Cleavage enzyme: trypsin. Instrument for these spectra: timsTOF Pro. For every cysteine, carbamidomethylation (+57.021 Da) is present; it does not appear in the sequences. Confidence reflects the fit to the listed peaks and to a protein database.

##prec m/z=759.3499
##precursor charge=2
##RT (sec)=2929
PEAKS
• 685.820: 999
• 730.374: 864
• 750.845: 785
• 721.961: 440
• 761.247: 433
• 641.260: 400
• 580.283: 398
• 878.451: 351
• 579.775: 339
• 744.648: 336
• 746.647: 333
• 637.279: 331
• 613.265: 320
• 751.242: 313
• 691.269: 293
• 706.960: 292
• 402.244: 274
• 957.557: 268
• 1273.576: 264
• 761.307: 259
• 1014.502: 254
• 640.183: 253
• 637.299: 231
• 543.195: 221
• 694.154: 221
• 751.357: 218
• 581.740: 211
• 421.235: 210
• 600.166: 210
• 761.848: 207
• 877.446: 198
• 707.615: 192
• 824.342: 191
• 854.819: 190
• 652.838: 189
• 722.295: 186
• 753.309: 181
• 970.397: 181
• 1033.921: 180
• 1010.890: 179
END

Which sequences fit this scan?
FPDSGHFNVDNIR [99%]

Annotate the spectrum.
402.24 y(3) | 730.37 y(6) | 877.45 y(7) | 1014.50 y(8) | 579.78 y(10)++ | 1273.58 y(11) | 637.30 y(11)++ | 685.82 y(12)++ | 641.26 b(6) | 613.27 a(6) | 750.85 parent-NH3++

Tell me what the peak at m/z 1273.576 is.
m/z 1273.576: y(11), the last 11 residues (DSGHFNVDNIR), charge 1+.

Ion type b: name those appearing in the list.
b6.

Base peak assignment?
m/z 685.820: y(12)++, the last 12 residues (PDSGHFNVDNIR), charge 2+.